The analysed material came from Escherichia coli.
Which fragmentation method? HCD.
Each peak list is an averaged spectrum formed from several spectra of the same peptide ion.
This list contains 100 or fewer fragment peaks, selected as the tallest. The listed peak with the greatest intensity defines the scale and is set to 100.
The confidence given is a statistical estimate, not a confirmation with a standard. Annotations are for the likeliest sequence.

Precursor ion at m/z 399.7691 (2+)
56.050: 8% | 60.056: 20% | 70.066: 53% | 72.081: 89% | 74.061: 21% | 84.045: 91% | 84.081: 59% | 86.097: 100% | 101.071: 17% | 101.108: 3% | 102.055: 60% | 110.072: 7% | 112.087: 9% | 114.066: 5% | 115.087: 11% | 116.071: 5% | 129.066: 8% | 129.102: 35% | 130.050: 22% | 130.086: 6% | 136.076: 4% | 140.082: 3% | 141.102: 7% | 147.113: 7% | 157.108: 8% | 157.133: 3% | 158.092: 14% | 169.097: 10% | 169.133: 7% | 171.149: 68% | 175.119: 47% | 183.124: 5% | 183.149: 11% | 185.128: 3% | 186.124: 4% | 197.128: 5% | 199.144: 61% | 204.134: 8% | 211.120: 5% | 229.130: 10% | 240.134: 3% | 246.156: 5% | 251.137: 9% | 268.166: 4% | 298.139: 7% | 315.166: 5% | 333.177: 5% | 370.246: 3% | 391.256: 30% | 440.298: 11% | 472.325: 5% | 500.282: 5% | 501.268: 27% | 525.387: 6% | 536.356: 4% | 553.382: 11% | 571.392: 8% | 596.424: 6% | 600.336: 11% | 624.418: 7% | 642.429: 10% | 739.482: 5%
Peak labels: 175.119 -> y1, 246.156 -> y2, 472.325 -> y4, 571.392 -> y5, 642.429 -> y6, 440.298 -> b4, 553.382 -> b5, 624.418 -> b6, 157.108 -> y1-H2O, 158.092 -> y1-NH3, 229.130 -> y2-NH3, 211.120 -> b2-NH3, 536.356 -> b5-NH3, 525.387 -> a5, 596.424 -> a6, 391.256 -> prec-NH3(2+), 72.081 -> V immonium, 86.097 -> L/I immonium, 112.087 -> R-NH3 immonium
Top candidate: RAVLIAR (prob. 0.99)
Mods: none | Elemental formula: C35H67N13O8 | Explained intensity: 35% | Stretches of unproven order: none